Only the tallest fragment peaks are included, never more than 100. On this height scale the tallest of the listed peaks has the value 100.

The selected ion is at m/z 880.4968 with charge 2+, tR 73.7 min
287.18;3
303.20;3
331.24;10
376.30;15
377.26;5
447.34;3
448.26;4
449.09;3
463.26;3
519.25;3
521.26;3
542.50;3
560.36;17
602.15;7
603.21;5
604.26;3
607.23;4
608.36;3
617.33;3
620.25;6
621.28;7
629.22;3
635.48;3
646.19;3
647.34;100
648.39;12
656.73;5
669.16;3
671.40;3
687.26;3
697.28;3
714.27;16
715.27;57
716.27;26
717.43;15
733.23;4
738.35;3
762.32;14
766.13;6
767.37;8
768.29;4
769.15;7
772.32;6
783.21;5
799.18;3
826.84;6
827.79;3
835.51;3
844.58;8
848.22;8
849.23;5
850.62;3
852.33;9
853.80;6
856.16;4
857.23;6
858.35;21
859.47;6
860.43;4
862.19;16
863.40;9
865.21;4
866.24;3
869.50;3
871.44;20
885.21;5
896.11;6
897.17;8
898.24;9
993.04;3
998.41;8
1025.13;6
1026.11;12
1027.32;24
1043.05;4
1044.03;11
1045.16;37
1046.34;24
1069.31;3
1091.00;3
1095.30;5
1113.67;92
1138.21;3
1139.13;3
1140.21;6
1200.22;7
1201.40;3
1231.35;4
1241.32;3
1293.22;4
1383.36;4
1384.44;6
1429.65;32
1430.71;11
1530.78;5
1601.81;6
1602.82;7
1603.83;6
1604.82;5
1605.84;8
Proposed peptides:
1) (tmt)-TPTGEGLLDSPSK(tmt) - 0.99
Chemical formula: C71[13C]8H132N16[15N]2O26
Precursor error: +1.2 ppm
Explained intensity: 55%
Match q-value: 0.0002
Protein match: Supervillin (SVIL, O95425)
Protein positions: 1111-1123
Species: Homo sapiens
Measured neutral mass: 1758.979 Da
Ions assigned: a1 (303.20), b1 (331.24), y1 (376.30), y1 isotope (377.26), y2 (463.26), y3 (560.36), y4 (647.34), y4 isotope (648.39), a5 (687.26), b5-H2O (697.28), b5 (715.27), b5 isotope (716.27), y5 (762.32), b6 (772.32), y6-NH3 (858.35), y6-NH3 isotope (859.47), parent-H2O++ (871.44), b8 (998.41), y8 (1045.16), y8 isotope (1046.34), b9 (1113.67), y12 (1429.65), y12 isotope (1430.71)

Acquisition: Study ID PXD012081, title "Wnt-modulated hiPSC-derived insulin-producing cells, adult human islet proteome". The sample was obtained from Homo sapiens. Experimental condition: run type: fraction series; material: hiPSC-derived pancreatic endocrine cells and adult pancreatic islets (mixed in TMT pool); extract: basic pH reversed-phase peptide fraction. For digestion, trypsin was used. Mass spectrometer Orbitrap Fusion, fragmentation CID. Expect fragment mass errors of up to 0.5 m/z.